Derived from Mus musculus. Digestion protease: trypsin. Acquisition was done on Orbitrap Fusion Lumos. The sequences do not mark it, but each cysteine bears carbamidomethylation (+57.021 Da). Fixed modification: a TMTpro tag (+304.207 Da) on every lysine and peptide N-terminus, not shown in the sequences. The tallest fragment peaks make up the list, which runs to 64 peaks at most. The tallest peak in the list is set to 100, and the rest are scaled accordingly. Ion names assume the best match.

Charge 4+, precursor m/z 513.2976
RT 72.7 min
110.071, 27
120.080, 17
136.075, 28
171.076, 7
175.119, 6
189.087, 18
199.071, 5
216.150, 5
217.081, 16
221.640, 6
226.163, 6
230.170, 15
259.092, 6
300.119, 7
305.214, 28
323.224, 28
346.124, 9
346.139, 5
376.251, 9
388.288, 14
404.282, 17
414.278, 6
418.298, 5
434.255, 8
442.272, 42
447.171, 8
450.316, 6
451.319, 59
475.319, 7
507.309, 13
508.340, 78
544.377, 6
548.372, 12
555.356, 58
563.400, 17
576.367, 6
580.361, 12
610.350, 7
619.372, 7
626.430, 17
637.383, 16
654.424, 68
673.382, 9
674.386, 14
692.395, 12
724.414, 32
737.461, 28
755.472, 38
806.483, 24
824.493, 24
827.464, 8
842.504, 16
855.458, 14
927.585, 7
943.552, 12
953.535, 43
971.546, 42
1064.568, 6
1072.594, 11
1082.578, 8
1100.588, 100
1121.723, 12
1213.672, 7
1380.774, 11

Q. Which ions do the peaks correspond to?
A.
1100.59,b7
508.34,y2
654.42,b3
451.32,y1
555.36,b2
953.54,b6-H2O
442.27,b1
971.55,b6
755.47,b4
724.41,y4
737.46,b4-H2O
305.21,tag ion
110.07,immonium H
824.49,b5-H2O
189.09,int. TS
626.43,a3
637.38,y3
842.50,b5
217.08,int. SE
943.55,a6
1072.59,a7
346.12,int. SEE
447.17,int. TSEE
1082.58,b7-H2O
171.08,int. TS-H2O
619.37,y3-H2O
1213.67,b8
259.09,int. EE
226.16,y1^2
414.28,a1
221.64,b1^2
199.07,int. SE-H2O

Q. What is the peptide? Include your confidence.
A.
  HLVTSEELISEGK - 0.99

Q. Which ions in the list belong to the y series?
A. y1, y2, y3 and y4.

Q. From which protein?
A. ADP-sugar pyrophosphatase (Nudt5, Q9JKX6), residues 14 to 26.